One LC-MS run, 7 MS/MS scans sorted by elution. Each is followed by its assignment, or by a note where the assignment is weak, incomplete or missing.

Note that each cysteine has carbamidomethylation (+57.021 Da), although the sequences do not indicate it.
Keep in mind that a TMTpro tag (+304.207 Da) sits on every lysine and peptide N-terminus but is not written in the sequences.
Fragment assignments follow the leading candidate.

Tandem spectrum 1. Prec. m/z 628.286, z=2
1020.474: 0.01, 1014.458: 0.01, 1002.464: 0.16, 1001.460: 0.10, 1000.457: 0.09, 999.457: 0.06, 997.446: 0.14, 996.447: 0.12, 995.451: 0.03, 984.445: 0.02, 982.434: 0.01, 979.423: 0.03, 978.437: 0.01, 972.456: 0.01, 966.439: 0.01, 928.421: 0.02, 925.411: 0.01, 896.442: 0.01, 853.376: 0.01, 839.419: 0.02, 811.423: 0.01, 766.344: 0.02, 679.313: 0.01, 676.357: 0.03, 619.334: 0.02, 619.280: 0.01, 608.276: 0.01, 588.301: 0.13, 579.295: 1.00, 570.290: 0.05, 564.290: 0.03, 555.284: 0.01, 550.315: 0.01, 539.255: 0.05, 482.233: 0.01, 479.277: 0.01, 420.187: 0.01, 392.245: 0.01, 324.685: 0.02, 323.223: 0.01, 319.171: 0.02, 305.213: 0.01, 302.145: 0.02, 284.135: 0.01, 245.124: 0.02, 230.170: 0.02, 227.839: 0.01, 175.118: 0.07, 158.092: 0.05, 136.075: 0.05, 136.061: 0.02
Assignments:
| m/z | ion |
|---|---|
| 175.118 | y1+ |
| 319.171 | y3+ |
| 482.233 | y4+ |
| 539.255 | y5+ |
| 392.245 | b1+ |
| 479.277 | b2+ |
| 550.315 | b3+ |
| 158.092 | y1-NH3+ |
| 245.124 | y2-NH3+ |
| 302.145 | y3-NH3+ |
| 608.276 | y6-H3PO4+ |
| 679.313 | y7-H3PO4+ |
| 766.344 | y8-H3PO4+ |
| 619.334 | b4-H3PO4+ |
| 676.357 | b5-H3PO4+ |
| 839.419 | b6-H3PO4+ |
| 896.442 | b7-H3PO4+ |
| 579.295 | precursor-H3PO4++ |
| 619.280 | precursor-H2O++ |
| 136.075 | imm Y |
| 305.213 | intact tag |
Proposed peptide: SSAS[Phospho]GYGSR (99%)

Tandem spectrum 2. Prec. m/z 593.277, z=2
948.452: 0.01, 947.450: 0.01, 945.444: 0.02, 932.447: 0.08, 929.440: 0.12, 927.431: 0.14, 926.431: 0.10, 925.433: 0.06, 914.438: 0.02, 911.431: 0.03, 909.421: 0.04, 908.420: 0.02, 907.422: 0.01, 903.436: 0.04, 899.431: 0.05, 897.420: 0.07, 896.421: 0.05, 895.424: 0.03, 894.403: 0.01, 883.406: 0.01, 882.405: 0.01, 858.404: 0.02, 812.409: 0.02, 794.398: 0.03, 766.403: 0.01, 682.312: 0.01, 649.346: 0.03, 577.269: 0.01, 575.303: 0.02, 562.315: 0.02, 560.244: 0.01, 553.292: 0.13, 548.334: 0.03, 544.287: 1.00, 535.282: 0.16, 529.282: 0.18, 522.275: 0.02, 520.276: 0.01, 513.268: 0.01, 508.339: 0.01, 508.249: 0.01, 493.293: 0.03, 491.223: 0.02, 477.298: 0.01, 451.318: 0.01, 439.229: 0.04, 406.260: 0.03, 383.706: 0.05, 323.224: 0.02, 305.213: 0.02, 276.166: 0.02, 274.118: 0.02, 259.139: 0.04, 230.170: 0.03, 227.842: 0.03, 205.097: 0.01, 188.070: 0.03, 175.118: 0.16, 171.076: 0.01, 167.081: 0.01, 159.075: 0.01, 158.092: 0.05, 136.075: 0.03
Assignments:
| m/z | ion |
|---|---|
| 175.118 | y1+ |
| 276.166 | y2+ |
| 439.229 | y3+ |
| 406.260 | b1+ |
| 493.293 | b2+ |
| 158.092 | y1-NH3+ |
| 259.139 | y2-NH3+ |
| 508.249 | y4-H3PO4+ |
| 682.312 | y6-H3PO4+ |
| 562.315 | b3-H2O+ |
| 649.346 | b4-H3PO4+ |
| 812.409 | b5-H3PO4+ |
| 544.287 | precursor-H3PO4++ |
| 136.075 | imm Y |
| 305.213 | intact tag |
Proposed peptide: TSSS[Phospho]YTR (65%); TSS[Phospho]SYTR (30%)

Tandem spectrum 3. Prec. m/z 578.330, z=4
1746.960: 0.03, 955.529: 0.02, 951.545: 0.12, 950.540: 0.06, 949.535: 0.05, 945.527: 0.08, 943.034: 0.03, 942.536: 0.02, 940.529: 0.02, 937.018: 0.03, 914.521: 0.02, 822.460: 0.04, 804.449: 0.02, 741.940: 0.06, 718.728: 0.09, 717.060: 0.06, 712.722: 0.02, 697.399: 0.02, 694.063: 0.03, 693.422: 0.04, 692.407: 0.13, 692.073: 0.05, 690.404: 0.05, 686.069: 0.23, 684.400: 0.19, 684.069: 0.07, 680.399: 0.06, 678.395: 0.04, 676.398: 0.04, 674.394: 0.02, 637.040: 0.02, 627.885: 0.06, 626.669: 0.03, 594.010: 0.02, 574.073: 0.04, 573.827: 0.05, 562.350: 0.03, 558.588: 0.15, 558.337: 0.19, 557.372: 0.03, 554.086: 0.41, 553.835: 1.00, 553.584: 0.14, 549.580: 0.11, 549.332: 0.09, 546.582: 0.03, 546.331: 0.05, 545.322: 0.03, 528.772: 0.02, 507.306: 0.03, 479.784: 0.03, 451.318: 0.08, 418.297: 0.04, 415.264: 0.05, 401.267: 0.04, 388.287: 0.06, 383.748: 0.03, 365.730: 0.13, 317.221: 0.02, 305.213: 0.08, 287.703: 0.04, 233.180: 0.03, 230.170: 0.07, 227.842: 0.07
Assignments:
| m/z | ion |
|---|---|
| 451.318 | y1+ |
| 693.422 | y3+ |
| 822.460 | y4+ |
| 627.885 | y5++ |
| 692.407 | y6++ |
| 741.940 | y7++ |
| 418.297 | b1+ |
| 287.703 | b2++ |
| 528.772 | b6++ |
| 562.350 | y2-NH3+ |
| 676.398 | y3-NH3+ |
| 804.449 | y4-H2O+ |
| 557.372 | b2-NH3+ |
| 365.730 | b4-H3PO4++ |
| 415.264 | b5-H3PO4++ |
| 479.784 | b6-H3PO4++ |
| 553.835 | precursor-H3PO4++++ |
| 573.827 | precursor-H2O++++ |
| 574.073 | precursor-NH3++++ |
| 305.213 | intact tag |
| 554.086 | precursor-H3PO4++++ iso1 |
Proposed peptide: IRSS[Phospho]VEKENQK (65%); IRS[Phospho]SVEKENQK (35%)

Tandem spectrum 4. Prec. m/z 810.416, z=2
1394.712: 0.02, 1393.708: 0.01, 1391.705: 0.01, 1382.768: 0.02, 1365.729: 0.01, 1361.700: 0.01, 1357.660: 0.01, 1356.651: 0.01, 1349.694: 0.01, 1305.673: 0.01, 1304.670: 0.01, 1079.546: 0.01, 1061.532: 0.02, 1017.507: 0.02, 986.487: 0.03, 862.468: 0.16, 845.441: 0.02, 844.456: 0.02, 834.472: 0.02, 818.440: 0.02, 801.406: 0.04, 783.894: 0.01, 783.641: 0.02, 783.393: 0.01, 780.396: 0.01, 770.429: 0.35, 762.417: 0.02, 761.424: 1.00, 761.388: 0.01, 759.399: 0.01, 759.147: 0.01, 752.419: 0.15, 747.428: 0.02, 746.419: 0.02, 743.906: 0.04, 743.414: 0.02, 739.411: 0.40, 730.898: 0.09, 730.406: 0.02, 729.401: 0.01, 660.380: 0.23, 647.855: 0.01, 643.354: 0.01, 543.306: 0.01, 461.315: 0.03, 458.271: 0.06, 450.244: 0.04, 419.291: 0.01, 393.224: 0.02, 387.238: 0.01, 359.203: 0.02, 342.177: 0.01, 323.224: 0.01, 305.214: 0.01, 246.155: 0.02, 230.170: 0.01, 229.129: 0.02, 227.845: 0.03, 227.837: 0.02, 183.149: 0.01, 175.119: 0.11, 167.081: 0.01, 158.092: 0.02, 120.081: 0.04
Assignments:
| m/z | ion |
|---|---|
| 175.119 | y1+ |
| 246.155 | y2+ |
| 393.224 | y3+ |
| 450.244 | y4+ |
| 660.380 | y6+ |
| 461.315 | b1+ |
| 158.092 | y1-NH3+ |
| 229.129 | y2-NH3+ |
| 643.354 | y6-NH3+ |
| 729.401 | y7-H3PO4+ |
| 1061.532 | y11-H3PO4+ |
| 862.468 | b6-H3PO4+ |
| 1356.651 | b10-H2O+ |
| 761.424 | precursor-H3PO4++ |
| 801.406 | precursor-H2O++ |
| 120.081 | imm F |
| 305.214 | intact tag |
| 1357.660 | b10-H2O+ iso1 |
Proposed peptide: RSGSTS[Phospho]PLGFAR (90%)

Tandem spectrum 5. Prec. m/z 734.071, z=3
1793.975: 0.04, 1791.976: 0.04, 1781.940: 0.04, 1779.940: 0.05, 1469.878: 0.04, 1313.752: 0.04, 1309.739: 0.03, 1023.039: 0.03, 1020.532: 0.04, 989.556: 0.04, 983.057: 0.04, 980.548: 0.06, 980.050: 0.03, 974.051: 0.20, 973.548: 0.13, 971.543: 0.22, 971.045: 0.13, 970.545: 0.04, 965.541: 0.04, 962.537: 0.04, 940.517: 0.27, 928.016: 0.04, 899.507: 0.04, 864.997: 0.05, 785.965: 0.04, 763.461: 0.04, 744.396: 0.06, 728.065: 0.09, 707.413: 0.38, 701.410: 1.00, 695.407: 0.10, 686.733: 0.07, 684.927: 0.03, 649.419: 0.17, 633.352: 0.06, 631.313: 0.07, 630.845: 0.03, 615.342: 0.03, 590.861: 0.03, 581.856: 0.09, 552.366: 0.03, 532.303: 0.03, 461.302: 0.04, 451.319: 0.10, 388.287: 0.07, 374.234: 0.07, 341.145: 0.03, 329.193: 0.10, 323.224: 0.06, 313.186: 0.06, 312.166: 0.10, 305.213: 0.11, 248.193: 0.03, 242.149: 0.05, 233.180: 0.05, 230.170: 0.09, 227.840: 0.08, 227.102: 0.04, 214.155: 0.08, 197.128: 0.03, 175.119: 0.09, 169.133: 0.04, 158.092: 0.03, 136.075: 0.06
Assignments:
| m/z | ion |
|---|---|
| 175.119 | y1+ |
| 329.193 | y3+ |
| 631.313 | y6+ |
| 744.396 | y7+ |
| 940.517 | y9+ |
| 1469.878 | y11+ |
| 785.965 | y12++ |
| 864.997 | y14++ |
| 630.845 | b6++ |
| 158.092 | y1-NH3+ |
| 312.166 | y3-NH3+ |
| 532.303 | b3-H3PO4+ |
| 633.352 | b4-H3PO4+ |
| 581.856 | b6-H3PO4++ |
| 701.410 | precursor-H3PO4+++ |
| 728.065 | precursor-H2O+++ |
| 305.213 | intact tag |
Proposed peptide: S[Phospho]GTTPKPVINSTPGR (95%)
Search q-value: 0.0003

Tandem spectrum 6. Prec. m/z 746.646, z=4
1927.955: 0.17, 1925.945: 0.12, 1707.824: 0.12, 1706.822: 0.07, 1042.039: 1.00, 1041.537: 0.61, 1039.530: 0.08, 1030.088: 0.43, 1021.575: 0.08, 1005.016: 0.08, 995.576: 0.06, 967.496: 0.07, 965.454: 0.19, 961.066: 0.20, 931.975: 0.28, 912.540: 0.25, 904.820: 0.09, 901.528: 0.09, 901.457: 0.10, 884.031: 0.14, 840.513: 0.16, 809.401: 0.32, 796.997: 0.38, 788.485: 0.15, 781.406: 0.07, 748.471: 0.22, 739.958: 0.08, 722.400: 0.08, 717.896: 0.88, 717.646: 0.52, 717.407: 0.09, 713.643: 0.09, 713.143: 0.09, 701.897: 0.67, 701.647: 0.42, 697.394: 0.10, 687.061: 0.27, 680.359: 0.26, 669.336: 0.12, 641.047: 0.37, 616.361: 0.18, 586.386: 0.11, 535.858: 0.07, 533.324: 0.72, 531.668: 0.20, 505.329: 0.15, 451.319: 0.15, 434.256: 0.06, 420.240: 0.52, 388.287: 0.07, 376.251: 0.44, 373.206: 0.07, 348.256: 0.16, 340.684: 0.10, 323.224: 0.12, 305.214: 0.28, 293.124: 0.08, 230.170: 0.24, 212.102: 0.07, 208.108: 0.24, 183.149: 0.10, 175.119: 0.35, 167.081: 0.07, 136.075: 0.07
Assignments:
| m/z | ion |
|---|---|
| 175.119 | y1+ |
| 535.858 | y6++ |
| 586.386 | y7++ |
| 748.471 | y10++ |
| 796.997 | y11++ |
| 531.668 | y11+++ |
| 840.513 | y12++ |
| 884.031 | y13++ |
| 912.540 | y14++ |
| 961.066 | y15++ |
| 641.047 | y15+++ |
| 420.240 | b1+ |
| 533.324 | b2+ |
| 680.359 | b3+ |
| 809.401 | b4+ |
| 739.958 | y10-NH3++ |
| 788.485 | y11-NH3++ |
| 995.576 | y16-H3PO4++ |
| 616.361 | b3-CH4SO+ |
| 965.454 | b6-H3PO4+ |
| 505.329 | a2+ |
| 781.406 | a4+ |
| 305.214 | intact tag |
Proposed peptide: DIM[Oxidation]ESS[Phospho]PGSSPPNLTPKPLRR (90%); DIM[Oxidation]ES[Phospho]SPGSSPPNLTPKPLRR (10%)
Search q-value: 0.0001

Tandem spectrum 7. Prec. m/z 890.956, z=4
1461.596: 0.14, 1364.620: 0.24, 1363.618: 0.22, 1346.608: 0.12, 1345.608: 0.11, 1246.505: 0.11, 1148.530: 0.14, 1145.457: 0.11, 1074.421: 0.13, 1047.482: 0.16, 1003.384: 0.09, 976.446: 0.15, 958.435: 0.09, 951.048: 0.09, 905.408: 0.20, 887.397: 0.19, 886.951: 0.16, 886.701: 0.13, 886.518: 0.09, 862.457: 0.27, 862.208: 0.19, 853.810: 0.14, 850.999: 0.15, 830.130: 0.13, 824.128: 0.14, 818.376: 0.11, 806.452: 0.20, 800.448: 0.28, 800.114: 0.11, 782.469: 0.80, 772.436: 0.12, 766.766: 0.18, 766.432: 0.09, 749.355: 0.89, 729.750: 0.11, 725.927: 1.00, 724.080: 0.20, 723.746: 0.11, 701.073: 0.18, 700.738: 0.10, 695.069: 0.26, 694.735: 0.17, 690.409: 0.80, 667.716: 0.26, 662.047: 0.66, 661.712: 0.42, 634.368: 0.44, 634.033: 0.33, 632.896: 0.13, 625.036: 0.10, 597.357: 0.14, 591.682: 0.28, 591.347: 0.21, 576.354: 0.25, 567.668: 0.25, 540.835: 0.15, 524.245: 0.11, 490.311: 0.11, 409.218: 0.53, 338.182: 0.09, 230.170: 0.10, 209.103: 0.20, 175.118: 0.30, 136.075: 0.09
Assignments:
| m/z | ion |
|---|---|
| 175.118 | y1+ |
| 338.182 | y2+ |
| 409.218 | y3+ |
| 524.245 | y4+ |
| 749.355 | y6+ |
| 1003.384 | y8+ |
| 1074.421 | y9+ |
| 1145.457 | y10+ |
| 1246.505 | y11+ |
| 1461.596 | y13+ |
| 490.311 | b3++ |
| 540.835 | b4++ |
| 576.354 | b5++ |
| 632.896 | b6++ |
| 690.409 | b7++ |
| 725.927 | b8++ |
| 782.469 | b9++ |
| 850.999 | b10++ |
| 567.668 | b10+++ |
| 886.518 | b11++ |
| 591.347 | b11+++ |
| 634.033 | b12+++ |
| 667.716 | b13+++ |
| 700.738 | b14+++ |
| 729.750 | b15+++ |
| 772.436 | b16+++ |
| 818.376 | y7-H3PO4+ |
| 905.408 | y8-H3PO4+ |
| 976.446 | y9-H3PO4+ |
| 1047.482 | y10-H3PO4+ |
| 1148.530 | y11-H3PO4+ |
| 1363.618 | y13-H3PO4+ |
| 1346.608 | y25-H2O++ |
| 886.701 | precursor-NH3++++ |
| 209.103 | int(HA) |
| 136.075 | imm Y |
| 591.682 | b11+++ iso1 |
| 634.368 | b12+++ iso1 |
| 701.073 | b14+++ iso1 |
| 886.951 | precursor-NH3++++ iso1 |
| 1364.620 | y13-H3PO4+ iso1 |
Proposed peptide: KNQTALDALHAQTVSQTAASS[Phospho]PQDAYR (98%)
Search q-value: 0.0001

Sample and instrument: Sample species: Homo sapiens. Recorded for this sample: method: TMTpro 18-plex, Orbitrap HCD MS2. The digestion used trypsin. Ions fragmented via HCD.